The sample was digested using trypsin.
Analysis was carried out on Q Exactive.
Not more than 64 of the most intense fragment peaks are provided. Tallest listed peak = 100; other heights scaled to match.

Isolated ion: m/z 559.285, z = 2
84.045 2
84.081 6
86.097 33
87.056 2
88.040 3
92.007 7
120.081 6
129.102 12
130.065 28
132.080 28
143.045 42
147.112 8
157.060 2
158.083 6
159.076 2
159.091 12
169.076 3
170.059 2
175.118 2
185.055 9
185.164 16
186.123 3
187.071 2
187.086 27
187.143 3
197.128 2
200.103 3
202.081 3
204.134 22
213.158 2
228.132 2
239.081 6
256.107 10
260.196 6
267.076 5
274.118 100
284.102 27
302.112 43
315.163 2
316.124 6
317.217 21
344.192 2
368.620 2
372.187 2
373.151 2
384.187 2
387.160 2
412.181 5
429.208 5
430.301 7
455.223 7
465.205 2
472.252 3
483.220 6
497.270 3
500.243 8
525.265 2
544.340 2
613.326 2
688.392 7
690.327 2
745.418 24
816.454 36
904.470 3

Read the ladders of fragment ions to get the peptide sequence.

Precursor m/z = 559.285, charge = 2+, neutral mass = 1116.555 Da.

y series, read from the C-terminus, starting from water plus a proton (19.018):
y1 147.112: +128.094 = K
y2 204.134: +57.022 = G
y3 317.217: +113.083 = L/I
y4 430.301: +113.084 = L/I
y5 544.340: +114.039 = N
y7 688.392: +144.052 = a gap (could be G + S, in either order)
y8 745.418: +57.026 = G
y9 816.454: +71.036 = A
Delta (MH+ - last y): 301.11 = a gap (could be D + W, in either order)

From a start of one proton (1.007), the b ions read from the N-terminal end:
b2 302.112: +301.105 = a gap (could be D + W, in either order)
b3 373.151: +71.039 = A

These steps get as far as {301.105}AG{144.052}NLLGK, leaving the gaps open. L = Leu or Ile.

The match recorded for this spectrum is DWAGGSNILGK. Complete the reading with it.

The gap of 301.105 is DW, calculated 301.106.
The gap of 144.052 is GS, calculated 144.053.
Calculated mass 1116.556 Da; observed 1116.555 Da.

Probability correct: 0.99
Fragment ions: 147.112 is y1+, 204.134 is y2+, 317.217 is y3+, 430.301 is y4+, 544.340 is y5+, 688.392 is y7+, 745.418 is y8+, 816.454 is y9+, 302.112 is b2+, 373.151 is b3+, 129.102 is y1-H2O+, 186.123 is y2-H2O+, 284.102 is b2-H2O+, 88.040 is a1+, 274.118 is a2+, 202.081 is internal SN, 228.132 is internal NI, 315.163 is internal SNI, 316.124 is internal GGSN, 372.187 is internal GSNI, 84.081 is Imm-K-NH3, 86.097 is Imm-L/I, 87.056 is Imm-N, 159.091 is Imm-W